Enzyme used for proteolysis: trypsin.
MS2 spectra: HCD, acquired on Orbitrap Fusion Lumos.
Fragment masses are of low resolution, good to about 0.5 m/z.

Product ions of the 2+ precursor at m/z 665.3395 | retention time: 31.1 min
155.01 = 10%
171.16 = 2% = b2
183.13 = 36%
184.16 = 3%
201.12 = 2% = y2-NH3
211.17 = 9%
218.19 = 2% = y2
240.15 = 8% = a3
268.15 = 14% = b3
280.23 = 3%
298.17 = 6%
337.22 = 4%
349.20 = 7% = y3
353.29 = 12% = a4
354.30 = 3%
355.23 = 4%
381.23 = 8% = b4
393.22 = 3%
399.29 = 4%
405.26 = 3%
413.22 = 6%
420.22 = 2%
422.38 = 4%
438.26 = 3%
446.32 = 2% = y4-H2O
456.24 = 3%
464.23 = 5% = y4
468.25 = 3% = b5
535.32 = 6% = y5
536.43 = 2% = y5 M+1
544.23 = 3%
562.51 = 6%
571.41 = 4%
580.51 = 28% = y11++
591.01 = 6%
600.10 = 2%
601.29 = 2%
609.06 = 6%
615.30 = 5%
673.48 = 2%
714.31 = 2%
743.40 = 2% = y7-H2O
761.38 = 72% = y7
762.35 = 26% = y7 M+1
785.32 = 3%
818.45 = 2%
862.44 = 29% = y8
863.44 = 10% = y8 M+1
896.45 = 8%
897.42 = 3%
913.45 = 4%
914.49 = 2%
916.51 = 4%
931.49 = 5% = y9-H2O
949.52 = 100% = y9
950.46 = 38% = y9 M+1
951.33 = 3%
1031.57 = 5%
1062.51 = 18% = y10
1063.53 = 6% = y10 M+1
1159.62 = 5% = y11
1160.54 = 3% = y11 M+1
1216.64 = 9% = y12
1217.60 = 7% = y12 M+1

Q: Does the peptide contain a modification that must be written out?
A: No reportable modification.

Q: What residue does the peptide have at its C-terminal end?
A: Lysine (K)

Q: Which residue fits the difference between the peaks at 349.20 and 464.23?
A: Peak-to-peak difference 115.03; matches aspartate (D), residue mass 115.03.

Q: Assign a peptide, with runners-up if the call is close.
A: IGPISTPEADMAK
Reliability: very high, 99%
Lower-ranked matches: none found

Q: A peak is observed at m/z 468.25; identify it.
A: m/z 468.25 is labelled b5, which refers to the first 5 residues (IGPIS), charge 1+.